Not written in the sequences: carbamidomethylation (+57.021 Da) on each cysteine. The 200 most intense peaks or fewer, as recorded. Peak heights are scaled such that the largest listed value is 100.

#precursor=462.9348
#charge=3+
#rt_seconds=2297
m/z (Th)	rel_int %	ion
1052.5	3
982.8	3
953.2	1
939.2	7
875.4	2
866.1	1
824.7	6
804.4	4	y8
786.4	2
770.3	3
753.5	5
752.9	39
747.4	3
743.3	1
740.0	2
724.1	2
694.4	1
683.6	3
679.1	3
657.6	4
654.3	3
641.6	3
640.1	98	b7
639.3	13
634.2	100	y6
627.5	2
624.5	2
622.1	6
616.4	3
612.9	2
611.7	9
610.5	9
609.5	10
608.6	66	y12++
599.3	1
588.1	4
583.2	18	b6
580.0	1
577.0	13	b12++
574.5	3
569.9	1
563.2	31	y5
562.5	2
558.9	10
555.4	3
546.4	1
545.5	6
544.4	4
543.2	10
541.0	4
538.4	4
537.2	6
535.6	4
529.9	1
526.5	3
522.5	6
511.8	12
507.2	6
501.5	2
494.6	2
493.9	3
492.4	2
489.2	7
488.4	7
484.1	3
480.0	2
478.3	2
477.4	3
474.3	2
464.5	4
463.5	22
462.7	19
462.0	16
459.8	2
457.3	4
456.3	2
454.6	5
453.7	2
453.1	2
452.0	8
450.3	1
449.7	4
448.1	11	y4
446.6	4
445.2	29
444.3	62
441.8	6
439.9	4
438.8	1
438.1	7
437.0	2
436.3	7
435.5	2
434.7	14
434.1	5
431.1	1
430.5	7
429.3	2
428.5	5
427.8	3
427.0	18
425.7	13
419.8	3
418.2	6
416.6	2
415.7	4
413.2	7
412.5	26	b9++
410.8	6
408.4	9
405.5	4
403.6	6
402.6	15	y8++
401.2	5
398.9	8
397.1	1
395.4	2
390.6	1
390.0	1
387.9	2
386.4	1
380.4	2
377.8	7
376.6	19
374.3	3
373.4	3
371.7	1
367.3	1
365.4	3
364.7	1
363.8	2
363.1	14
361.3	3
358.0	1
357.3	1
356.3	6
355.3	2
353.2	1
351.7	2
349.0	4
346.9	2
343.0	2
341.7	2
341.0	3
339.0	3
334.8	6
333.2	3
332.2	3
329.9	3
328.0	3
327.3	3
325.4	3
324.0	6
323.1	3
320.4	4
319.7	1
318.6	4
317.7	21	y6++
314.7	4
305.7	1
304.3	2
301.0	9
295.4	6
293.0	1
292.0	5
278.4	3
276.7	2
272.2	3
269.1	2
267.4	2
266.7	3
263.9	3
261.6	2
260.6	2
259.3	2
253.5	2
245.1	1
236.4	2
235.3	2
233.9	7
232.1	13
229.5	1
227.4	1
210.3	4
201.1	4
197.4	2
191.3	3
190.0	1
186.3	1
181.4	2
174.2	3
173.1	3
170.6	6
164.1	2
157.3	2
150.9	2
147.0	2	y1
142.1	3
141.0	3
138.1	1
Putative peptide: AVVELAGIADITSK
Posterior probability: 99%
Other candidates: n/a
Modified residues: none
Molecular formula: C61H107N15O21
Calculated mass: 1385.7766 Da
Error: +4.3 ppm
Matched intensity: 31%
Bonds covered: 8 of 13
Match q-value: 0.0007
Protein: Small ribosomal subunit protein uS5 (rpsE, A0A2T5IP79)
Position in protein: 113-126
Taxon: Trichococcus patagoniensis
Precursor neutral mass: 1385.783 Da
Order not shown by the fragments: A1-V2, V3-A6, I11-T12

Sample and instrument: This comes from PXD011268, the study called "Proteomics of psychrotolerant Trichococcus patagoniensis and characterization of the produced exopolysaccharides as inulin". This sample is of Trichococcus patagoniensis origin. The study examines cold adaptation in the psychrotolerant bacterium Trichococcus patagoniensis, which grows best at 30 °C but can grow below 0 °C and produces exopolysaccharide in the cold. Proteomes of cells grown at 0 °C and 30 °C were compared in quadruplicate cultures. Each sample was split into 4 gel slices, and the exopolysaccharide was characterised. Experimental condition: strain: DSM 18806T; material: cells; treatment: growth at 0 °C; extract: French press lysate, in-gel tryptic digest; fraction: gel slice d. Protease for the digest: trypsin. Instrument: LTQ Orbitrap; fragmentation: CID. Fragment tolerance: 0.5 m/z.